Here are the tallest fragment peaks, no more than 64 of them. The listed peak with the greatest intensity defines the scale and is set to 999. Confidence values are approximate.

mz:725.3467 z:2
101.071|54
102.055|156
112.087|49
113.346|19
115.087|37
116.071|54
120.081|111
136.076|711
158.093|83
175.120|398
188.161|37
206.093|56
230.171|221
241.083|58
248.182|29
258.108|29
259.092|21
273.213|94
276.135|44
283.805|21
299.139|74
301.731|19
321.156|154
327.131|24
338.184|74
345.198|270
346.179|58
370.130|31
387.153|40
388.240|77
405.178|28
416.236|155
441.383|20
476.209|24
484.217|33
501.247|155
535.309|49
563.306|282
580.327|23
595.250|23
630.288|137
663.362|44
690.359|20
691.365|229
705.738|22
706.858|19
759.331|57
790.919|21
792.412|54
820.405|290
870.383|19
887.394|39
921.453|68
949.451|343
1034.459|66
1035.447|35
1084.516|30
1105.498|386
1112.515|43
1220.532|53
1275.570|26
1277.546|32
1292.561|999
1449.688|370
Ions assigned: y1+ +R 175.120 | y2+ +Y 338.184 | y3+ +Y 501.247 | y4+ +E 630.288 | y5+ +E 759.331 | y6+ +Q 887.394 | y7+ +F 1034.459 | y8+ +A 1105.498 | b1+ +[+229.1629]-D 345.198 | b2+ +A 416.236 | b3+ +F 563.306 | b4+ +Q 691.365 | b5+ +E 820.405 | b6+ +E 949.451 | b7+ +Y 1112.515 | b8+ +Y 1275.570 | y1-NH3+ 158.093 | y2-NH3+ 321.156 | y3-NH3+ 484.217 | a2+ 388.240 | a3+ 535.309 | a5+ 792.412 | a6+ 921.453 | a7+ 1084.516 | prec+ 1449.688 | int(EE-H2O) 241.083 | int(QE) 258.108 | int(EE) 259.092 | int(FQ) 276.135 | int(QEE) 387.153 | int(FQE) 405.178 | immonium Q 101.071 | immonium E 102.055 | immonium R-NH3 112.087 | immonium F 120.081 | immonium Y 136.076 | tag ion 230.171
Proposed peptides:
- [+229.1629]-DAFQEEYYR (0.99)
Modified residues: a TMT 6/10/11-plex tag on the N-terminus; Chemical formula: C63[13C]4H93N14[15N]O21; Monoisotopic mass: 1448.6775 Da; Share of listed intensity explained: 74%; Bond coverage: 8 of 8; Protein: 1-acyl-sn-glycerol-3-phosphate acyltransferase delta (Agpat4, Q8K4X7); Taxon: Mus musculus; Measured neutral mass: 1448.679 Da; Order taken from the database: none

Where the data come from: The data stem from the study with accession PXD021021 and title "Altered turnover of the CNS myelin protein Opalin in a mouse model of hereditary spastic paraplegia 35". Organism(s): Mus musculus. The proteins were cleaved with trypsin. Analysis was carried out on LTQ Orbitrap Velos. Fragment peaks have been charge-reduced to 1+ wherever their charge could be determined.